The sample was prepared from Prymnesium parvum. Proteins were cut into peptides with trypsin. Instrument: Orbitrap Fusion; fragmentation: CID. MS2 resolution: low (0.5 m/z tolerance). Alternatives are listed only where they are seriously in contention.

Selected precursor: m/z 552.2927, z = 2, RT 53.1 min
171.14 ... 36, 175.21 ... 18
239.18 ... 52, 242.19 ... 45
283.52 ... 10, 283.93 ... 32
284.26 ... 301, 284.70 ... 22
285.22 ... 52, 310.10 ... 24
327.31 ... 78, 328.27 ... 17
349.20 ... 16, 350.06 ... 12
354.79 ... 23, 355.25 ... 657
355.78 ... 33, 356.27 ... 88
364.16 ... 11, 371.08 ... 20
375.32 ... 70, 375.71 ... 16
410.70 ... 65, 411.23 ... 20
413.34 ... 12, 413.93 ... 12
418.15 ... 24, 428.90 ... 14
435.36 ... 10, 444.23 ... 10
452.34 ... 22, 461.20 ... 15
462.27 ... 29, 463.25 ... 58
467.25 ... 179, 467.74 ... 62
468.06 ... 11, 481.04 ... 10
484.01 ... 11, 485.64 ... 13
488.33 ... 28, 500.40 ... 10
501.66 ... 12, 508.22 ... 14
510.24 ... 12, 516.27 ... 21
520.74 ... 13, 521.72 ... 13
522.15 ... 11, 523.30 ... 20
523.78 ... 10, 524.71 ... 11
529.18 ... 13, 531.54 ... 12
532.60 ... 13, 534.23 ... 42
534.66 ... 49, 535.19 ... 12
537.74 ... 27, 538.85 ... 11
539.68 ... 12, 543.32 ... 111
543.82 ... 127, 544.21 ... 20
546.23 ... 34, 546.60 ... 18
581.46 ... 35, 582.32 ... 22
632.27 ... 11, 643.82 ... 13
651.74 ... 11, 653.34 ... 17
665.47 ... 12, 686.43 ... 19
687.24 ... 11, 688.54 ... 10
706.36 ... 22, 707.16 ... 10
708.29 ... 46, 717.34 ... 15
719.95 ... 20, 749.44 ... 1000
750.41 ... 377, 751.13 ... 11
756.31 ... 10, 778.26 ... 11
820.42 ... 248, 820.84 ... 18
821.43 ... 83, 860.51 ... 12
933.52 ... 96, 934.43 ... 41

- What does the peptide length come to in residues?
  Residue count: 11.

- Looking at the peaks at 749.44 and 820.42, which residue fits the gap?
  The spacing comes out at 70.98. That corresponds to alanine (A), residue mass 71.04.

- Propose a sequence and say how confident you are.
  GIIAPAYEGGR (secure)

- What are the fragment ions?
  171.14  b2
284.26  b3
327.31  a4
355.25  b4
375.32  y7^2+
410.70  y8^2+
418.15  y4
452.34  b5
467.25  y9^2+
523.30  b6
543.32  precursor-H2O^2+
749.44  y7
750.41  y7 isotope
820.42  y8
933.52  y9
934.43  y9 isotope

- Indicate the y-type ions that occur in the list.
  y4, y7, y8 and y9.

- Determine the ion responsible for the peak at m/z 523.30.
  m/z 523.30 corresponds to b6, i.e. the first 6 residues (GIIAPA), charge 1+.